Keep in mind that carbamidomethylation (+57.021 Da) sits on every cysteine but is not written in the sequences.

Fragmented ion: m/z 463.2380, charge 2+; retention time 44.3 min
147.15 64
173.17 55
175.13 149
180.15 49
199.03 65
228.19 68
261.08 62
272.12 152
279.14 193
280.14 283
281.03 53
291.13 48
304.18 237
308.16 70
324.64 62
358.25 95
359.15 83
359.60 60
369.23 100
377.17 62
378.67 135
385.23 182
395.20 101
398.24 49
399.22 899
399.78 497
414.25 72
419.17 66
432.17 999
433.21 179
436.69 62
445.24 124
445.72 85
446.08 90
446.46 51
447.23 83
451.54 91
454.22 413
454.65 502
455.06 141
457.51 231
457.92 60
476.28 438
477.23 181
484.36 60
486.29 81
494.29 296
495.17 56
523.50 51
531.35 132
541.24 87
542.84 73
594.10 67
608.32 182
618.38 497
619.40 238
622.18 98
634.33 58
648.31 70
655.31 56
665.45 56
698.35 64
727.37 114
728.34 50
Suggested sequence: [-17.0265]-QPVSVQER
Conf.: 99%
Formula: C39H64N12O14; Calculated monoisotopic mass: 924.4665 Da; Matched intensity: 43%; Backbone bonds with an ion: 5 of 7; Source protein: O-methyltransferase domain-containing protein (AB1Y20_013138, A0AB34IM92); Taxon: Prymnesium parvum; Measured neutral mass: 924.461 Da
Annotation: 175.13 y1, 304.18 y2, 432.17 y3, 531.35 y4, 618.38 y5, 308.16 b3, 395.20 b4, 494.29 b5, 414.25 y3-H2O, 291.13 b3-NH3, 377.17 b4-H2O, 476.28 b5-H2O, 280.14 a3, 454.65 precursor-H2O^2+, 433.21 y3 M+1, 495.17 b5 M+1, 619.40 y5 M+1

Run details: Sample origin: Prymnesium parvum. The digestion used trypsin. Mass spectrometer: Orbitrap Fusion. Fragmentation method: CID. The fragment scans are low resolution (about ±0.5 m/z).